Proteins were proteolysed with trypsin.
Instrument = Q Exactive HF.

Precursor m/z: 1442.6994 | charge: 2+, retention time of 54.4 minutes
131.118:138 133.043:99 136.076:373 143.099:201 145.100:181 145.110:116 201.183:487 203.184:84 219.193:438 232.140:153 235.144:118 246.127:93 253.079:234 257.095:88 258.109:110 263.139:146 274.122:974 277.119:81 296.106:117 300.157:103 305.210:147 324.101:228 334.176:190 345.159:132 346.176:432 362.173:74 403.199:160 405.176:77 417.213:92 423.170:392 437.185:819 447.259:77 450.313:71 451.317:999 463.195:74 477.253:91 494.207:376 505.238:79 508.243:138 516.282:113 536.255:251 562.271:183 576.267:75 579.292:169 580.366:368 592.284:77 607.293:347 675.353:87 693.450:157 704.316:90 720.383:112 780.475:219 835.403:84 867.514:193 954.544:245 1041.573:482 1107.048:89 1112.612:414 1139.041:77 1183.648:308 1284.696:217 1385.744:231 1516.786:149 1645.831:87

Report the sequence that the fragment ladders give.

The precursor ion at m/z 1442.6994 carries charge 2+, so its neutral mass is 2883.384 Da.

The y series goes from the C-terminus, and its starting value is water plus a proton (19.018):
y1 451.317: +432.299 = K(+304.21)
y2 580.366: +129.049 = E
y3 693.450: +113.084 = L/I
y4 780.475: +87.025 = S
y5 867.514: +87.039 = S
y6 954.544: +87.030 = S
y7 1041.573: +87.029 = S
y8 1112.612: +71.039 = A
y9 1183.648: +71.036 = A
y10 1284.696: +101.048 = T
y11 1385.744: +101.048 = T
y12 1516.786: +131.042 = M
y13 1645.831: +129.045 = E
The whole peptide (MH+) lies 1238.56 above the last y ion, matching a gap, not read here

b ladder as read from the N-terminus, with a proton (1.007) as the base:
b2 274.122: +273.115 = a gap (could be C(+57.02) + L/I, or S + W, in either order)
b3 437.185: +163.063 = Y
b4 536.255: +99.070 = V
b5 607.293: +71.038 = A
b6 720.383: +113.090 = L/I
b7 835.403: +115.020 = D

b 835.403 plus y 1645.831 differs from the neutral mass plus two protons by 404.16 = a gap, not read here

The steps fix (273.115 Da)YVALD(404.16 Da)EMTTAASSSSLEK(+304.21), where a mass stands for residues that they leave open. Read L as L or I.

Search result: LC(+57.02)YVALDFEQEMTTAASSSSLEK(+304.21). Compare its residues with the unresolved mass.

273.115 Da is LC(+57.02), whose residues add up to 273.115.
404.16 Da is FEQ, whose residues add up to 404.170.
Calculated mass 2883.382 Da; observed 2883.384 Da.

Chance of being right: 99%
Ions assigned:
451.317  y1
274.122  b2
437.185  b3
1041.573  y7
1112.612  y8
423.170  int(C(+57.02)YV)
494.207  int(C(+57.02)YVA)
136.076  immonium Y
580.366  y2
607.293  b5
1183.648  y9
536.255  b4
954.544  y6
1385.744  y11
324.101  int(C(+57.02)Y)
780.475  y4
1284.696  y10
867.514  y5
334.176  int(YVA)
693.450  y3
1516.786  y12
263.139  int(YV)
235.144  int(YV-CO)
296.106  int(C(+57.02)Y-CO)
720.383  b6
258.109  int(EQ)
300.157  int(ALD)
133.043  immonium C(cam)
246.127  a2
1645.831  y13
835.403  b7
277.119  int(FE)
405.176  int(FEQ)
447.259  int(YVAL)